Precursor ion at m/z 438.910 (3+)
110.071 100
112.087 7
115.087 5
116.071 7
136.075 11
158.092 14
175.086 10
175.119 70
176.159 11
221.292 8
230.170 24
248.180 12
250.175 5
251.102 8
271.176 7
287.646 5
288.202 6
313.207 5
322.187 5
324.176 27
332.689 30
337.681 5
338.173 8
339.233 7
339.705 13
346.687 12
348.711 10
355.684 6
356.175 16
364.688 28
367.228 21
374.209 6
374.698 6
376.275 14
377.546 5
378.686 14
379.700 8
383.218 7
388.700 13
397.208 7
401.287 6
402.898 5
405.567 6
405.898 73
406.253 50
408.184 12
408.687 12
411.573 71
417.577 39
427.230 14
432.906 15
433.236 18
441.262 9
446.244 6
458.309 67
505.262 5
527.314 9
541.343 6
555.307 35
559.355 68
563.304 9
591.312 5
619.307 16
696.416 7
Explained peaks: 175.12 is y1 +R, 288.20 is y2 +L, 401.29 is y3 +L, 458.31 is y4 +G, 559.36 is y5 +T, 696.42 is y6 +H, 348.71 is y6++, 505.26 is b2 +[+229.1629]-M[+15.9949]Q, 619.31 is b3 +N, 378.69 is b4++ +H, 158.09 is y1-NH3, 271.18 is y2-NH3, 541.34 is y5-H2O, 339.71 is y6-H2O++, 441.26 is b2-CH4SO, 555.31 is b3-CH4SO, 591.31 is a3, 417.58 is p-CH4SO+++, 432.91 is p-H2O+++, 433.24 is p-NH3+++, 110.07 is H immonium, 112.09 is R-NH3 immonium, 230.17 is tag ion
Candidates:
1. [+229.1629]-M[+15.9949]QNHTGLLR - 99%
Mods: a TMT 6/10/11-plex tag on the N-terminus and oxidation on M1
Theoretical neutral mass: 1313.7077 Da
Bond coverage: 7 of 8
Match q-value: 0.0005
Species: Oceanidesulfovibrio marinus
Observed mass: 1313.708 Da
Order not fixed by the main ion series: M1-Q2

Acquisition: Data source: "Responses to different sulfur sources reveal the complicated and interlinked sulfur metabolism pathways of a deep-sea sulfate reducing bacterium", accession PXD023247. The analysed material came from Oceanidesulfovibrio marinus. Conditions of this sample: run type: fraction series; strain: CS1; material: cells. The enzyme used for digestion was trypsin. Mass spectrometer: Q Exactive Plus. Fragmentation method: HCD.